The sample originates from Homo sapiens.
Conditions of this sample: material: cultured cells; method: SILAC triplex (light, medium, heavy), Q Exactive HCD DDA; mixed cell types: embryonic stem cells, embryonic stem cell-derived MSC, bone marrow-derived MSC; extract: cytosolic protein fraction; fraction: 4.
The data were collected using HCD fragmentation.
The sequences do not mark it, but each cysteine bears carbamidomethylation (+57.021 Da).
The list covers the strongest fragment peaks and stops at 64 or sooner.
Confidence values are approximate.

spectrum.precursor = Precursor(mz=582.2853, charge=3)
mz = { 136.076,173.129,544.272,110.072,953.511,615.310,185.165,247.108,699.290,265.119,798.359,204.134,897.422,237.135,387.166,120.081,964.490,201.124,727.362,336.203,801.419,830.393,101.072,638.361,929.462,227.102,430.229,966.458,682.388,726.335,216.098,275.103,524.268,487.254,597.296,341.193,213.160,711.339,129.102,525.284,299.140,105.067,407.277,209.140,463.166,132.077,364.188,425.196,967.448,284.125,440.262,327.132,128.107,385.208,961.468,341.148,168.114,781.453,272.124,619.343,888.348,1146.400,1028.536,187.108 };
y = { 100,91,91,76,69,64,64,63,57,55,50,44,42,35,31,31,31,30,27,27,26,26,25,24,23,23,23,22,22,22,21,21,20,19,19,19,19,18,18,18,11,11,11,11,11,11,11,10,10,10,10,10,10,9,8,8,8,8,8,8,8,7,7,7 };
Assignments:
y2 +GK 204.13
y4 +PE 430.23
y5 +G 487.25
y6 +G 544.27
y7 +A 615.31
y9 +SQ 830.39
y10 +V 929.46
y11 +V 1028.54
y1-H2O 129.10
y2-NH3 187.11
y7-H2O 597.30
y8-NH3 726.34
b2-H2O 275.10
b4-H2O 463.17
b6-H2O 699.29
b7-H2O 798.36
b8-H2O 897.42
a2 265.12
internal-VH-CO 209.14
internal-SQ 216.10
internal-PE 227.10
internal-VH 237.14
internal-GPE 284.13
internal-VHV 336.20
internal-GGPE 341.15
internal-GMVH 425.20
Q immonium 101.07
H immonium 110.07
Y immonium 136.08
Best hit: EYGMVHVVSQAGGPEGK (99%)
Chemical formula: C75H117N21O25S
Calculated monoisotopic mass: 1743.8250 Da
Explained intensity: 55%
Protein match: Signal peptide peptidase-like 2B (SPPL2B, Q8TCT7)
Residues: 26-42
Organism: Homo sapiens
Observed mass: 1743.834 Da